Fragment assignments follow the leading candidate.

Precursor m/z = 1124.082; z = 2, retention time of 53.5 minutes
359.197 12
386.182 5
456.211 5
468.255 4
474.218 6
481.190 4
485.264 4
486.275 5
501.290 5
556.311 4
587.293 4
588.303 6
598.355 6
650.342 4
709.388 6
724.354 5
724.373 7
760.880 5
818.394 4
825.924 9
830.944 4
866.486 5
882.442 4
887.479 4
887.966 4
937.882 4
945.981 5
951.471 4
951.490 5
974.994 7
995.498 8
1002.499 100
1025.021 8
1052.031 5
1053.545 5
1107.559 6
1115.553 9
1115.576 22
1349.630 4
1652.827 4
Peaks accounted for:
359.197  y3+
474.218  y4+
587.293  y5+
724.354  y6+
951.490  y8+
485.264  b5+
598.355  b6+
830.944  b16++
887.479  b17++
1002.499  b19++
456.211  y4-H2O+
709.388  b8-NH3+
1115.576  precursor-NH3++
386.182  int HFT
Call: SLVANLGAANHFTVQHLDDPK
Match confidence: very likely, 90%
PTMs: none
Formula: C99H155N29O31
Calculated monoisotopic mass: 2246.1444 Da
Matched intensity: 58%
Cleavages seen: 8 of 20
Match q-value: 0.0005

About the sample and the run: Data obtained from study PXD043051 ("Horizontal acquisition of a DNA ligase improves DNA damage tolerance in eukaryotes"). Organism of origin: Adineta vaga. Sample details: material: whole animal soluble protein extract. Peptides were produced with trypsin as the protease. Measurements were performed with timsTOF Pro as the instrument.